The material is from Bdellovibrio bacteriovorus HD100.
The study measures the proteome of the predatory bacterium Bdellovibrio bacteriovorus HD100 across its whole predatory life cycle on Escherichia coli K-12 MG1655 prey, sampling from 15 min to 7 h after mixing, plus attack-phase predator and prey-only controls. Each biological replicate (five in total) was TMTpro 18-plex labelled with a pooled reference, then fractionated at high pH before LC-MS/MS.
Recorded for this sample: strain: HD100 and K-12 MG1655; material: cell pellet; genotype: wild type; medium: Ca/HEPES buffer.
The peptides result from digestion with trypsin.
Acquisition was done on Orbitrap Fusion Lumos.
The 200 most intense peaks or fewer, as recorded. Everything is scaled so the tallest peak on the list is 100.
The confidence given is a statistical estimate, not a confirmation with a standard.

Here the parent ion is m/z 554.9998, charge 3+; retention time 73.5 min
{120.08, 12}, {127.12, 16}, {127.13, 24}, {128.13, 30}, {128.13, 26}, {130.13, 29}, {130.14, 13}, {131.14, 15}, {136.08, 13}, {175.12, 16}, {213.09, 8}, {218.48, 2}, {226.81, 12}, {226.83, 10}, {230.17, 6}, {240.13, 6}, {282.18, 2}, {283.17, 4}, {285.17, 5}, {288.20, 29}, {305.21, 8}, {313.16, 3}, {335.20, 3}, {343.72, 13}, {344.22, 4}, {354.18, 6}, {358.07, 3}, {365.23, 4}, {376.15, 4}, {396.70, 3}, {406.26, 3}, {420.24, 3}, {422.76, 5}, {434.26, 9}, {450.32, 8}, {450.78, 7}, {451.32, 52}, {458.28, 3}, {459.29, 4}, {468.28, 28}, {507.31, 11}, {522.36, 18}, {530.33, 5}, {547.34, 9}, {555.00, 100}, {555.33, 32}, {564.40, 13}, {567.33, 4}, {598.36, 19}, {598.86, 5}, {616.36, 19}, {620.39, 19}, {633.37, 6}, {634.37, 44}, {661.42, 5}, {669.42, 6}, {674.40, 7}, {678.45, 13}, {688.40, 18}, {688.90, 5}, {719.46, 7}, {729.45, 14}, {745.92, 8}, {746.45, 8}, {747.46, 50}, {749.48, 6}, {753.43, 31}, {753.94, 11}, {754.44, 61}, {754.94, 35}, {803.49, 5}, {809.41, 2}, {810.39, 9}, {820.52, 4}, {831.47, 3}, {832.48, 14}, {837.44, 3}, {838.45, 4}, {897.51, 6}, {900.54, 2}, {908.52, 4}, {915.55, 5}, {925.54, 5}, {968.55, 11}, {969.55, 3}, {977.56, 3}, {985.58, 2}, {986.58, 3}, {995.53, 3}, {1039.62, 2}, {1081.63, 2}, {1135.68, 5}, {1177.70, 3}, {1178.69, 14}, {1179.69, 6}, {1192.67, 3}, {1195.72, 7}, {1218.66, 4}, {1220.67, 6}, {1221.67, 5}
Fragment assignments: precursor+++ (555.00); precursor+++ iso1 (555.33); reporter (128.13); y(2) (288.20); reporter (130.13); b(1) (468.28); reporter (128.13); reporter (127.13); y(10)++ (598.36); b(9)++ (688.40); reporter (127.12); y(1) (175.12); reporter (131.14); y(10)-NH3 (1178.69); reporter (130.14); imm. Y (136.08); y(5)++ (343.72); y(8)-NH3 (968.55); intact tag (305.21); y(10) (1195.72); y(7)-NH3 (897.51); y(10)-NH3 iso1 (1179.69); y(10)++ iso1 (598.86); y(4) (530.33); b(9)++ iso1 (688.90); b(7)++ (567.33); y(5)++ iso1 (344.22); y(10)-H2O (1177.70); y(5)-NH3++ (335.20); y(8)-NH3 iso1 (969.55); b(6) (977.56); y(8) (985.58); int(PIA) (282.18); y(9)-NH3 (1081.63)
Suggested sequence: [TMTpro]-YPIALDRIEIR [99%]
Mods: a TMTpro tag on the N-terminus | Chemical formula: C70[13C]7H128N18[15N]2O20 | Calculated monoisotopic mass: 1661.9789 Da | Explained intensity: 43% | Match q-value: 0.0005 | Source protein: Glycine zipper 2TM domain-containing protein (Bd1047, Q6MP21) | Residues: 228-238 | Organism: Bdellovibrio bacteriovorus | Observed mass: 1661.978 Da | Order not fixed by the main ion series: P2-I3, A4-D6, I8-E9